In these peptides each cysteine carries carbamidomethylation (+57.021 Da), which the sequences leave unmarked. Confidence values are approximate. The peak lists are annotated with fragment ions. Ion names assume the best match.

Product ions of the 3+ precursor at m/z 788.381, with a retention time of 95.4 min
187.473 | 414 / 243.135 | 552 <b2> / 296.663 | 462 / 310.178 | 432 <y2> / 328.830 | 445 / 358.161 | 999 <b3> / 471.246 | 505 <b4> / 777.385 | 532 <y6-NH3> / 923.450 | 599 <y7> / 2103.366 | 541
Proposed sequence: LEDLLQDAQDEK[Acetyl]EQLNEYK (prob. 0.90)
Modifications: acetylation on K12
Molecular formula: C101H159N25O40
Theoretical neutral mass: 2362.1176 Da
Explained intensity: 66%
Protein: Plectin (PLEC, Q15149)
Precursor neutral mass: 2362.121 Da

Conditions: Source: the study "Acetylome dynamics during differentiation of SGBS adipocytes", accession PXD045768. Origin (species): Homo sapiens. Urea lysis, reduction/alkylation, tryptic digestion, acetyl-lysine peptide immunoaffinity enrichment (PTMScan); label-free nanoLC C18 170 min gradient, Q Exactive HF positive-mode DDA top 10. Digested with trypsin. The data come from Q Exactive HF.